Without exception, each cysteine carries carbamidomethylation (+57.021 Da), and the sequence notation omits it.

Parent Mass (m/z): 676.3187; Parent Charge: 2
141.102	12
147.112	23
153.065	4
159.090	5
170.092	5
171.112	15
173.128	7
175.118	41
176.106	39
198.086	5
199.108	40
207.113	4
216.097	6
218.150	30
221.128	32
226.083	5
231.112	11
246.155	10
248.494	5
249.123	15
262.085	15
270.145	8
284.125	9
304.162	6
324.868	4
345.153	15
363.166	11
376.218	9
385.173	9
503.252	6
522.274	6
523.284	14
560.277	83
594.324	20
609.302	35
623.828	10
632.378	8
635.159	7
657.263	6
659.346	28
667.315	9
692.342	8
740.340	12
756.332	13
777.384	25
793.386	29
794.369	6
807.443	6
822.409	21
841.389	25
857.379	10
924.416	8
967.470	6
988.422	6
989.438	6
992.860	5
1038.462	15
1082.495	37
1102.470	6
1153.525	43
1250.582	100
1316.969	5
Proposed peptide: TPADCNVAFSAAK, probability 99%
Modifications: only the fixed ones
Bonds covered: 10 of 12
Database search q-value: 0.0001
From protein: UPF0375 protein Y45F10C.4 (Y45F10C.4, O45944)
Protein's organism: Caenorhabditis elegans
What each peak is:
* 147.112 = y1
* 171.112 = a2
* 199.108 = b2
* 218.150 = y2
* 270.145 = b3
* 284.125 = int PAD
* 376.218 = y4
* 385.173 = b4
* 523.284 = y5
* 594.324 = y6
* 657.263 = int PADCNV
* 667.315 = precursor-H2O(2+)
* 807.443 = y8
* 967.470 = y9
* 1082.495 = y10
* 1153.525 = y11
* 1250.582 = y12

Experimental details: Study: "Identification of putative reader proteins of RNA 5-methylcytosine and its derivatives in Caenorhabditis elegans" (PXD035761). Species: Caenorhabditis elegans. The sample: material: whole worm lysate, RNA bait pulldown; time: gravid adult; medium: NGM plates with E. coli HB101. The protein sample was treated with trypsin for digestion. The mass spectrometer used for acquisition was Q Exactive. Fragment m/z values are singly charged equivalents where a charge could be assigned, and as recorded otherwise.